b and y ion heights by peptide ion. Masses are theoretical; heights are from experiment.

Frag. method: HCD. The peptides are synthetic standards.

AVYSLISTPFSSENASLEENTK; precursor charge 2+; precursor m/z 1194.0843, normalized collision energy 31
147.113 [2] <y1+>, 171.113 [9] <b2+>, 248.160 [5] <y2+>, 334.176 [9] <b3+>, 362.203 [9] <y3+>, 421.208 [22] <b4+>,
491.246 [12] <y4+>, 534.292 [21] <b5+>, 620.289 [14] <y5+>, 647.376 [10] <b6+>, 733.373 [9] <y6+>, 776.860 [7] <y14++>,
820.405 [22] <y7+>, 891.442 [13] <y8+>, 1005.485 [14] <y9+>, 1134.527 [3] <y10+>, 1221.559 [11] <y11+>, 1308.591 [16] <y12+>,
1455.660 [5] <y13+>, 1552.713 [100] <y14+>, 1653.760 [16] <y15+>, 1740.792 [31] <y16+>, 1853.876 [9] <y17+>

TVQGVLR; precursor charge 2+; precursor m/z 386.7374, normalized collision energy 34
175.119 [28] <y1+>, 201.123 [15] <b2+>, 286.679 [1] <y5++>, 288.203 [10] <y2+>, 387.271 [4] <y3+>, 444.293 [41] <y4+>,
572.352 [100] <y5+>, 671.420 [4] <y6+>

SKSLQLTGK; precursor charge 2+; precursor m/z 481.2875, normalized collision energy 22
147.113 [3] <y1+>, 204.134 [8] <y2+>, 216.134 [51] <b2+>, 303.166 [5] <b3+>, 305.182 [7] <y3+>, 416.250 [3] <b4+>,
418.266 [7] <y4+>, 437.771 [9] <y8++>, 544.309 [3] <b5+>, 546.325 [8] <y5+>, 657.393 [3] <b6+>, 659.409 [12] <y6+>,
746.441 [100] <y7+>, 758.441 [4] <b7+>, 815.462 [3] <b8+>

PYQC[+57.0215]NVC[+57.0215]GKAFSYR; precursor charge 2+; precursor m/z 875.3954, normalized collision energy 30
175.119 [19] <y1+>, 261.123 [38] <b2+>, 338.182 [7] <y2+>, 389.182 [48] <b3+>, 425.214 [23] <y3+>, 549.213 [5] <b4+>,
572.283 [24] <y4+>, 643.320 [47] <y5+>, 663.255 [9] <b5+>, 681.308 [10] <y11++>, 745.337 [45] <y12++>, 762.324 [21] <b6+>,
826.869 [53] <y13++>, 828.436 [41] <y7+>, 988.467 [100] <y8+>, 1087.535 [27] <y9+>, 1107.471 [6] <b9+>, 1201.578 [34] <y10+>,
1361.609 [45] <y11+>

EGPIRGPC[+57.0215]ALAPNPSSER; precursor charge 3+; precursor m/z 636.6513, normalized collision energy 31
175.119 [6] <y1+>, 187.071 [1] <b2+>, 288.143 [4] <y5++>, 304.162 [1] <y2+>, 345.164 [1] <y6++>, 391.194 [2] <y3+>,
393.691 [24] <y7++>, 429.209 [3] <y8++>, 434.211 [2] <b8++>, 469.729 [15] <b9++>, 478.226 [3] <y4+>, 526.271 [5] <b10++>,
553.309 [2] <b5+>, 561.790 [2] <b11++>, 575.278 [51] <y5+>, 610.316 [1] <b12++>, 610.331 [1] <b6+>, 689.321 [12] <y6+>,
756.373 [2] <y14++>, 786.374 [100] <y7+>, 812.915 [1] <y15++>, 857.411 [17] <y8+>, 861.441 [4] <y16++>, 867.414 [2] <b8+>,
867.417 [2] <b17++>, 889.952 [1] <y17++>, 938.451 [17] <b9+>, 970.495 [4] <y9+>, 1041.532 [1] <y10+>, 1051.535 [8] <b10+>,
1122.572 [23] <b11+>, 1333.668 [1] <b13+>

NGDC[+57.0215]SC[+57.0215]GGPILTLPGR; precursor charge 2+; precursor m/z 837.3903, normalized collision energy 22
175.119 [3] <y1+>, 329.193 [100] <y3+>, 442.277 [26] <y4+>, 447.129 [3] <b4+>, 543.325 [26] <y5+>, 656.409 [30] <y6+>,
694.345 [11] <y13++>, 780.369 [5] <y15++>, 866.546 [10] <y8+>, 923.567 [4] <y9+>, 980.589 [15] <y10+>, 1018.372 [10] <b10+>,
1131.456 [20] <b11+>, 1140.619 [10] <y11+>, 1227.651 [4] <y12+>, 1232.503 [11] <b12+>, 1345.588 [30] <b13+>

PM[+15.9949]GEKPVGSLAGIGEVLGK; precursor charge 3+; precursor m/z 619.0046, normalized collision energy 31
147.113 [17] <y1+>, 204.134 [36] <y2+>, 245.095 [25] <b2+>, 317.218 [28] <y3+>, 328.657 [3] <b6++>, 358.221 [6] <y7++>,
378.191 [13] <b7++>, 406.702 [5] <b8++>, 416.287 [14] <y4+>, 422.250 [3] <y9++>, 431.159 [16] <b4+>, 450.218 [20] <b9++>,
506.760 [35] <b10++>, 542.279 [25] <b11++>, 545.329 [6] <y5+>, 559.254 [14] <b5+>, 570.790 [20] <b12++>, 602.351 [76] <y6+>,
627.332 [19] <b13++>, 648.880 [5] <y14++>, 655.842 [5] <b14++>, 712.927 [4] <y15++>, 715.435 [18] <y7+>, 720.364 [23] <b15++>,
755.376 [7] <b7+>, 769.898 [8] <b16++>, 772.456 [100] <y8+>, 805.959 [15] <y17++>, 812.397 [6] <b8+>, 843.493 [80] <y9+>,
879.477 [18] <y18++>, 899.429 [8] <b9+>, 956.578 [11] <y10+>, 1012.513 [6] <b10+>, 1043.609 [5] <y11+>, 1100.631 [16] <y12+>,
1140.572 [5] <b12+>, 1296.752 [7] <y14+>

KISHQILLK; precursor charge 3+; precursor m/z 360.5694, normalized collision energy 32
147.113 [100] <y1+>, 233.642 [36] <b4++>, 242.186 [11] <b2+>, 260.197 [60] <y2+>, 297.672 [29] <b5++>, 329.218 [2] <b3+>,
354.214 [14] <b6++>, 373.281 [31] <y3+>, 376.245 [35] <y6++>, 410.756 [7] <b7++>, 419.761 [30] <y7++>, 467.298 [3] <b8++>,
476.303 [4] <y8++>, 486.365 [19] <y4+>, 594.336 [20] <b5+>, 614.424 [19] <y5+>, 707.420 [13] <b6+>, 751.482 [8] <y6+>,
820.504 [4] <b7+>, 838.515 [9] <y7+>

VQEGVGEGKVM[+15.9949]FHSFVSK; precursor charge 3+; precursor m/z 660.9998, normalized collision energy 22
147.113 [2] <y1+>, 228.134 [29] <b2+>, 357.177 [7] <b3+>, 513.267 [5] <b5+>, 641.834 [6] <y11++>, 734.866 [41] <y13++>,
784.401 [6] <y14++>, 812.911 [35] <y15++>, 877.433 [100] <y16++>, 941.462 [2] <y17++>

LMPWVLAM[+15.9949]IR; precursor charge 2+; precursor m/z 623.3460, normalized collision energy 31
175.119 [4] <y1+>, 245.132 [8] <b2+>, 288.203 [2] <y2+>, 435.238 [5] <y3+>, 452.757 [4] <y7++>, 501.284 [100] <y8++>,
506.276 [26] <y4+>, 528.264 [1] <b4+>, 566.804 [4] <y9++>, 619.360 [57] <y5+>, 718.428 [89] <y6+>, 904.507 [32] <y7+>,
1001.560 [39] <y8+>

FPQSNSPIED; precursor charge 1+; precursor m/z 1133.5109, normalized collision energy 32
245.128 [29] <b2+>, 373.187 [27] <b3+>, 460.219 [24] <b4+>, 473.224 [88] <y4+>, 560.256 [43] <y5+>, 574.262 [21] <b5+>,
661.294 [100] <b6+>, 871.431 [26] <b8+>, 986.443 [38] <y9+>, 1000.473 [20] <b9+>

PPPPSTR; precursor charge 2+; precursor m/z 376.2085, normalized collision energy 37
175.119 [100] <y1+>, 195.113 [18] <b2+>, 276.167 [85] <y2+>, 557.304 [29] <y5+>, 654.357 [34] <y6+>

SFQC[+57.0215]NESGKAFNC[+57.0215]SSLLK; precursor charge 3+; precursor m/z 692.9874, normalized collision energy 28
147.113 [38] <y1+>, 235.108 [47] <b2+>, 260.197 [22] <y2+>, 363.166 [20] <b3+>, 373.281 [9] <y3+>, 547.345 [11] <y5+>,
612.824 [14] <y11++>, 656.340 [47] <y12++>, 707.376 [17] <y6+>, 720.861 [16] <y13++>, 777.883 [60] <y14++>, 821.419 [41] <y7+>,
857.898 [100] <y15++>, 921.927 [66] <y16++>, 968.487 [26] <y8+>, 1039.524 [39] <y9+>, 1167.619 [8] <y10+>, 1311.673 [11] <y12+>

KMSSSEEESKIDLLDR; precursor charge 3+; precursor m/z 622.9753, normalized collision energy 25
175.119 [39] <y1+>, 260.143 [17] <b2+>, 480.280 [41] <y8++>, 516.314 [24] <y4+>, 618.792 [28] <b11++>, 631.341 [73] <y5+>,
676.306 [12] <b12++>, 744.425 [54] <y6+>, 760.876 [22] <y13++>, 804.392 [100] <y14++>, 869.912 [90] <y15++>, 872.520 [12] <y7+>,
908.367 [22] <b8+>, 959.552 [10] <y8+>, 995.399 [19] <b9+>